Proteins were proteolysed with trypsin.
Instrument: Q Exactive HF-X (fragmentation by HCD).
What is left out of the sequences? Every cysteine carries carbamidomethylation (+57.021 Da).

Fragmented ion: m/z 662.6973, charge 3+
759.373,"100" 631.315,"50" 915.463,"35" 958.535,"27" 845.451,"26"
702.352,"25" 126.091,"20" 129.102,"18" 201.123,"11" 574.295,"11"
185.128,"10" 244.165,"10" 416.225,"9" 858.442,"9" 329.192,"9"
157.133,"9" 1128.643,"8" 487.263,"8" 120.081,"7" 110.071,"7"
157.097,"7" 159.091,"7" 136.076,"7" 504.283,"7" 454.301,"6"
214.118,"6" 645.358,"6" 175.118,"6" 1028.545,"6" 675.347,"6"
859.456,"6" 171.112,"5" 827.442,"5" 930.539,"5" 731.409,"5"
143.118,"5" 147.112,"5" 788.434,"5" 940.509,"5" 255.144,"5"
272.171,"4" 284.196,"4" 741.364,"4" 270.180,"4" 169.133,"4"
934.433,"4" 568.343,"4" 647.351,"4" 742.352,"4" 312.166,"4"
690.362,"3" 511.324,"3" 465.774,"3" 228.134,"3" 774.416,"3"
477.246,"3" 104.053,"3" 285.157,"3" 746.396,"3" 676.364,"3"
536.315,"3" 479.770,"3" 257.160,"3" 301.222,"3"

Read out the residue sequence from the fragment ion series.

The precursor's neutral mass is 1985.070 Da, given m/z 662.6973 and charge 3+.

Reading the y ions from the C-terminus, with water plus a proton (19.018) as the start:
y1 175.118: +156.100 = R
y2 272.171: +97.053 = P
y3 329.192: +57.021 = G
y4 416.225: +87.033 = S
y5 487.263: +71.038 = A
y6 574.295: +87.032 = S
y7 631.315: +57.020 = G
y8 702.352: +71.037 = A
y9 759.373: +57.021 = G
y10 858.442: +99.069 = V
y11 915.463: +57.021 = G
y12 1028.545: +113.082 = L/I
Beyond the last y ion, up to the whole peptide (MH+): 957.53 = unidentified residues

b ladder, read from the N-terminal end, beginning with a proton (1.007):
b2 185.128: +184.121 = maybe A + L/I; order not shown
b3 284.196: +99.068 = V
b? 454.301: +170.105 = maybe A + V, or G + L/I; order not shown
b? 511.324: +57.023 = G
b? 568.343: +57.019 = G
b? 731.409: +163.066 = Y
b? 788.434: +57.025 = G
b? 845.451: +57.017 = G
b? 958.535: +113.084 = L/I
b? 1128.643: +170.108 = maybe A + V, or G + L/I; order not shown

So far the sequence reads (184.121 Da)V(170.105 Da)GGYGGLLGVGAGSASGPR, with masses in place of the unread parts. Any L could be I.

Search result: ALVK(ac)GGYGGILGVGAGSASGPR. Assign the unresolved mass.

AL weighs 184.121, for the gap of 184.121.
K(ac) weighs 170.106, for the gap of 170.105.
Total: 1985.069 Da calculated, 1985.070 Da from the precursor.

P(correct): 99%
Fragment assignments: 126.091 K(ac)-NH3 immonium, 129.102 internal-GV-CO, 136.076 Y immonium, 143.118 K(ac) immonium, 157.097 internal-GV, 157.133 a2, 171.112 internal-GI, 175.118 y1, 185.128 b2, 214.118 internal-GVG, 228.134 internal-K(ac)G, 255.144 y2-NH3, 270.180 internal-VK(ac), 272.171 y2, 284.196 b3, 285.157 internal-K(ac)GG, 312.166 y3-NH3, 329.192 y3, 416.225 y4, 454.301 b4, 479.770 b10 2+, 487.263 y5, 511.324 b5, 536.315 b11 2+, 568.343 b6, 574.295 y6, 631.315 y7, 702.352 y8, 731.409 b7, 741.364 y9-H2O, 742.352 y9-NH3, 759.373 y9, 788.434 b8, 827.442 b9-H2O, 845.451 b9, 858.442 y10, 915.463 y11, 930.539 a10, 958.535 b10, 1028.545 y12, 1128.643 b12